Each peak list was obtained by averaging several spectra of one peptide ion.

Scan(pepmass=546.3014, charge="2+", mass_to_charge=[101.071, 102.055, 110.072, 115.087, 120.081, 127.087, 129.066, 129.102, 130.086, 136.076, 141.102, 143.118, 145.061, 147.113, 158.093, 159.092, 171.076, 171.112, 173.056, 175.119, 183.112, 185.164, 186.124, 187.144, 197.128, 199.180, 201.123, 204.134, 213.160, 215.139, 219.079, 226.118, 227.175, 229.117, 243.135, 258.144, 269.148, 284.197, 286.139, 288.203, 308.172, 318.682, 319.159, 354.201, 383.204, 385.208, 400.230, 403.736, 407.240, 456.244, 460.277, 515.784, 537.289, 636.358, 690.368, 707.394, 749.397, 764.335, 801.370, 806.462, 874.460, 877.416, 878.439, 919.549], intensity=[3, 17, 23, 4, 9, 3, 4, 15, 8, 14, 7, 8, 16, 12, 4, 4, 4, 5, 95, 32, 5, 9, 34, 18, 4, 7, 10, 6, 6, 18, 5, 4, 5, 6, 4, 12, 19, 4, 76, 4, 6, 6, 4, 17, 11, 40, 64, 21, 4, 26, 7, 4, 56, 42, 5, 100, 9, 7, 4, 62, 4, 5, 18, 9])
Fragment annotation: 101.071 imm Q | 102.055 imm E | 110.072 imm H | 143.118 internal-VA-CO | 145.061 a1 | 158.093 y1-NH3 | 171.112 internal-VA | 173.056 b1 | 175.119 y1 | 185.164 internal-IV-CO | 213.160 internal-IV | 226.118 internal-PQ | 258.144 a2 | 269.148 y4^2 | 284.197 internal-IVA | 286.139 b2 | 308.172 internal-AVH | 318.682 y5^2 | 354.201 y6^2 | 383.204 y3-NH3 | 385.208 b3 | 400.230 y3 | 403.736 y7^2 | 407.240 internal-VAVH | 456.244 b4 | 460.277 y8^2 | 537.289 y4 | 636.358 y5 | 690.368 y6-NH3 | 707.394 y6 | 806.462 y7 | 919.549 y8
Peptide matches: {"(+43.01)-EIVAVHPQR": 0.99}
Molecular formula: C47H78N16O14 | Calculated mass: 1090.5883 Da | Bond coverage: 7 of 8 | Species: Escherichia coli

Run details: Organism of origin: Escherichia coli. MS/MS fragmentation: HCD.